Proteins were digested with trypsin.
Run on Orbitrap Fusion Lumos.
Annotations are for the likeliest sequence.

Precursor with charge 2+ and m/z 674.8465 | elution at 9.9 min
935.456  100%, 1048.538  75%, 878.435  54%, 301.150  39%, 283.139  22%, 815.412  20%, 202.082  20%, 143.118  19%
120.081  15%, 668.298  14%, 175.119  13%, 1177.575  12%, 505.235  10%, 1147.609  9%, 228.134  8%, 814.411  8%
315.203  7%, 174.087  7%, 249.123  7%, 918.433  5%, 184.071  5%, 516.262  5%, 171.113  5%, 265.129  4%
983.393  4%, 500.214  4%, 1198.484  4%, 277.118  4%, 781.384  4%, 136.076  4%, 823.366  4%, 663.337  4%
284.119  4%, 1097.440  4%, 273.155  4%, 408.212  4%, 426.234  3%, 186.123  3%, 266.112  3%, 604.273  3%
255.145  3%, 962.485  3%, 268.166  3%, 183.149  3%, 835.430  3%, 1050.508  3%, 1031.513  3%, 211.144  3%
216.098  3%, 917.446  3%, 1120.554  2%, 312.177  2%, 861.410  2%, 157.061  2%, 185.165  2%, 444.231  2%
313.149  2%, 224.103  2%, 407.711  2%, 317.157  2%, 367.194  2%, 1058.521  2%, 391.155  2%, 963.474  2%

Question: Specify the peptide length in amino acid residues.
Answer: 12 residues.

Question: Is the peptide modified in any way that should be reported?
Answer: Nope.

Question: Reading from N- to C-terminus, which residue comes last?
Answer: Arginine (R).

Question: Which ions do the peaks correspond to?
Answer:
imm Y	136.076
internal LG-CO	143.118
internal LG	171.113
a2	174.087
y1	175.119
internal PL-CO	183.149
b2-H2O	184.071
b2	202.082
internal PL	211.144
internal SQ	216.098
internal LGP	268.166
a3	273.155
b3-H2O	283.139
b3	301.150
y4	505.235
y9-NH3++	516.262
y5	668.298
y6	781.384
y7-NH3	861.410
y7	878.435
y8-H2O	917.446
y8-NH3	918.433
y8	935.456
y9-NH3	1031.513
y9	1048.538
y10	1147.609

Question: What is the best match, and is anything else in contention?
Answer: NSVLGPLYSQDR (secure, 99%)

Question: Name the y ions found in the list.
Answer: y1, y4, y5, y6, y7, y8, y9 and y10.